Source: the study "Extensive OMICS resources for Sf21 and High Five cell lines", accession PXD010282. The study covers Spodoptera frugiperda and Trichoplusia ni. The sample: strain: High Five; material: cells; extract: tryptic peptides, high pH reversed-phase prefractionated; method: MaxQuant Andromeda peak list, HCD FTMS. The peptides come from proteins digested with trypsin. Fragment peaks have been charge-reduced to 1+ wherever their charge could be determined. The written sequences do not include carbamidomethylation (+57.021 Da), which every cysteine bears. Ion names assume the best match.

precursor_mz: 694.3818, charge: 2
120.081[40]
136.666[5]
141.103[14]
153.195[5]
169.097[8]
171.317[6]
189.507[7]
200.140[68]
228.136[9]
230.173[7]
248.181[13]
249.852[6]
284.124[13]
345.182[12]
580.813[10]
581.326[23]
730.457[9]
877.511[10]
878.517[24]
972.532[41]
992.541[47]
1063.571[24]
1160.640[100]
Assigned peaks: 730.457 is y6, 877.511 is y7, 992.541 is y8, 1063.571 is y9, 1160.640 is y10, 580.813 is y10++, 228.136 is b2, 200.140 is a2, 141.103 is internal PA-CO, 169.097 is internal PA, 284.124 is internal PAD, 120.081 is immonium F
Sequence: NIPADFLESLLR
Reliability: 0.90
Monoisotopic mass: 1386.7507 Da | Intensity explained: 70% | Cleavages seen: 5 of 11 | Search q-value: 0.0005 | Observed mass: 1386.749 Da | Residues the ladder does not order: N1-I2, L7-R12